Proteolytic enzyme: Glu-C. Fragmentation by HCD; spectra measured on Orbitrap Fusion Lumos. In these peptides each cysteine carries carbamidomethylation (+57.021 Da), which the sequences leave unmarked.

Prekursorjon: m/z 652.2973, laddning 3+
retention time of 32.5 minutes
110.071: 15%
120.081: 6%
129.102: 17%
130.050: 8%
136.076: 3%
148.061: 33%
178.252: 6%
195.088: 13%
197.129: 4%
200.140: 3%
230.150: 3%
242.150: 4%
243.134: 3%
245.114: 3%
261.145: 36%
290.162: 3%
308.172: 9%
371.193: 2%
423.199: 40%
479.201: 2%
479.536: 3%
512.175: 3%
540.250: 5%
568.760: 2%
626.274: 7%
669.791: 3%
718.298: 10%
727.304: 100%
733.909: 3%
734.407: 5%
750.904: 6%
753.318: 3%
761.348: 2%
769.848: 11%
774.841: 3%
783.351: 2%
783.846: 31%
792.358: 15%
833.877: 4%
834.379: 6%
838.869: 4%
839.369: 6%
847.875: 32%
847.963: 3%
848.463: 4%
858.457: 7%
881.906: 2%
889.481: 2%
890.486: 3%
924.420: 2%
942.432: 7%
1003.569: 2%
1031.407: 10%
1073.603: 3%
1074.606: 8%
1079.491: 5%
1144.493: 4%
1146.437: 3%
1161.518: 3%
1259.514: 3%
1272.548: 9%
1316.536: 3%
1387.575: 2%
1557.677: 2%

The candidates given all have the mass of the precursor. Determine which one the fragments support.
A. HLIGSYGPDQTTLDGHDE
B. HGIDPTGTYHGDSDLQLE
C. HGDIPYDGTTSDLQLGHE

It is B, HGIDPTGTYHGDSDLQLE.

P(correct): 0.99
Fragment matches: 110.071: H immonium, 130.050: y1-H2O, 136.076: Y immonium, 148.061: y1, 195.088: b2, 242.150: int(LQ), 243.134: y2-H2O, 261.145: y2, 290.162: b3-H2O, 308.172: b3, 371.193: y3-H2O, 423.199: b4, 540.250: b10 2+, 568.760: b11 2+, 626.274: b12 2+, 669.791: b13 2+, 718.298: b14-H2O 2+, 727.304: b14 2+, 774.841: b15-H2O 2+, 783.846: b15 2+, 838.869: b16-H2O 2+, 839.369: b16-NH3 2+, 847.875: b16 2+, 924.420: b9-H2O, 942.432: b9, 1079.491: b10